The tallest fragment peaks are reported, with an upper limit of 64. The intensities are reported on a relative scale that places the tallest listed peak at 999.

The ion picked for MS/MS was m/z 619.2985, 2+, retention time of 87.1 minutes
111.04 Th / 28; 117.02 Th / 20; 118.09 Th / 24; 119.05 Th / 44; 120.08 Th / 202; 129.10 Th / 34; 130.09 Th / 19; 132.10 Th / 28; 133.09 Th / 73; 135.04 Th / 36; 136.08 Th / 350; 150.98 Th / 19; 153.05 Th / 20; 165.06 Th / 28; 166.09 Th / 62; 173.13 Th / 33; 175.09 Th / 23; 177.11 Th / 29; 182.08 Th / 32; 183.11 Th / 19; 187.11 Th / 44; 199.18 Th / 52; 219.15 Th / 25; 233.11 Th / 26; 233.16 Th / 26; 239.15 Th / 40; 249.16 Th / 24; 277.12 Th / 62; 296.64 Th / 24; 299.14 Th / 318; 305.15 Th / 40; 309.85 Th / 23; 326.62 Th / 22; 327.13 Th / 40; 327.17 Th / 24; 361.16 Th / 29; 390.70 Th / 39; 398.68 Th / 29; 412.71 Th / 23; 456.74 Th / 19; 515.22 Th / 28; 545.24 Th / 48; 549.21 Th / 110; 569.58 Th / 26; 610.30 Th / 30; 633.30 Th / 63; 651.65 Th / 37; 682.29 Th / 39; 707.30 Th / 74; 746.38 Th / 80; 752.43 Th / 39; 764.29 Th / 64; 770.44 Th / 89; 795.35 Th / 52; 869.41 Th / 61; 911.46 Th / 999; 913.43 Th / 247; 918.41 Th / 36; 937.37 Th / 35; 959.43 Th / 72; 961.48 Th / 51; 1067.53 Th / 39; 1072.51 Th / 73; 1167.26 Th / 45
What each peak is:
m/z 166.09: y1 +F
m/z 911.46: y7
m/z 327.13: b2 +YY
m/z 959.43: b7
m/z 1072.51: b8 +I
m/z 299.14: a2
m/z 610.30: precursor-H2O^2
m/z 633.30: internal-PDRTY
m/z 746.38: internal-PDRTYI
m/z 120.08: imm. F
m/z 136.08: imm. Y
Suggested sequence: YYPDRTYIF [more likely than not, 80%]

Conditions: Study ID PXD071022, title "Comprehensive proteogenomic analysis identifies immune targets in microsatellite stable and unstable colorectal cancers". The biological source of the sample is Homo sapiens. Conditions of this sample: material: primary tumor tissue (colon); clinical group: gastrointestinal stromal tumor; extract: HLA class I peptides (W6/32 immunoprecipitation). No digest: the peptides were measured without adding a protease. Analysis was carried out on Orbitrap Ascend.